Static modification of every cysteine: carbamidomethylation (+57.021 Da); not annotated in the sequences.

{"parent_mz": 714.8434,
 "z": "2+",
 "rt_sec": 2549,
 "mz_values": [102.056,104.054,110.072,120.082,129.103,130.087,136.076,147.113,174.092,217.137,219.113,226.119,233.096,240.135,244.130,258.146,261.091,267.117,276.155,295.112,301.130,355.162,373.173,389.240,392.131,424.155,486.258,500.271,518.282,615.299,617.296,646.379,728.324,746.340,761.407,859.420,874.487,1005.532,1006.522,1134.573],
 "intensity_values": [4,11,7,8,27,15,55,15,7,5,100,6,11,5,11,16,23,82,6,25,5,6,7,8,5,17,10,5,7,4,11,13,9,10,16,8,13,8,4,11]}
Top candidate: YMEMIDKEIEK, 99%
PTMs: none; Error: +3.2 ppm; Share of listed intensity explained: 69%; Cleavages seen: 9 of 10; Protein match: Cytoplasmic filament protein A (cfpA, Q9RR47); Residues: 240-250; Precursor neutral mass: 1427.672 Da
Annotation:
a2	267.117
imm Y	136.076
y1-H2O	129.103
b2	295.112
ME internal	261.091
b3	424.155
y6	761.407
y2-H2O	258.146
y1-NH3	130.087
y1	147.113
y7	874.487
y5	646.379
imm M	104.054
ME-CO internal	233.096
DK internal	244.130
y9	1134.573
IDKE internal	486.258
y3	389.240
y8	1005.532
y4	518.282
DKE internal	373.173
y2	276.155
DKE-H2O internal	355.162
y4-H2O	500.271
MEM internal	392.131
imm E	102.056

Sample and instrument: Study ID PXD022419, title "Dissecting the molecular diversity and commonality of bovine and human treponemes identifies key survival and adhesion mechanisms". Recorded for this sample: material: cell pellet. The digestion used trypsin. The mass spectrometer was Q Exactive.